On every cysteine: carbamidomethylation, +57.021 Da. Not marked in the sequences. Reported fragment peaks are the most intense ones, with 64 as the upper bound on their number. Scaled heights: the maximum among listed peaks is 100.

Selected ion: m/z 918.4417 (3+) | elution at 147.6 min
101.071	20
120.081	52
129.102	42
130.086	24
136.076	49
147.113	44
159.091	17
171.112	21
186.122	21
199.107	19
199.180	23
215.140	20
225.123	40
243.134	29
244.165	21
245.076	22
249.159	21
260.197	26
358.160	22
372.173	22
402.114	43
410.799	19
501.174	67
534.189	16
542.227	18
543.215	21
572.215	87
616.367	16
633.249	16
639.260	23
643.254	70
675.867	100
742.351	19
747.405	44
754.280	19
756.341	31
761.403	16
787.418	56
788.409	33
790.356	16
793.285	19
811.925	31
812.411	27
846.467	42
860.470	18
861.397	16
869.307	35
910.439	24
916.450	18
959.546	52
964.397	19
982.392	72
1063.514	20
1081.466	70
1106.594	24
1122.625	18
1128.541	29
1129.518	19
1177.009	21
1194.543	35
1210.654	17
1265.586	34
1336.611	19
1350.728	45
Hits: unidentified
Neutral mass: 2752.303 Da

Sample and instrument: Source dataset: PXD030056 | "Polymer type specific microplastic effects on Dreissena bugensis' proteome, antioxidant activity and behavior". The sample derives from Dreissena rostriformis bugensis. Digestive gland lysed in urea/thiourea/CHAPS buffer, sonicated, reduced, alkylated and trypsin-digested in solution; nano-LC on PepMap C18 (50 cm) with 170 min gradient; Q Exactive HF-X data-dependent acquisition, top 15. Sample conditions: material: digestive gland. Enzyme used for proteolysis: trypsin. The data come from Q Exactive HF-X.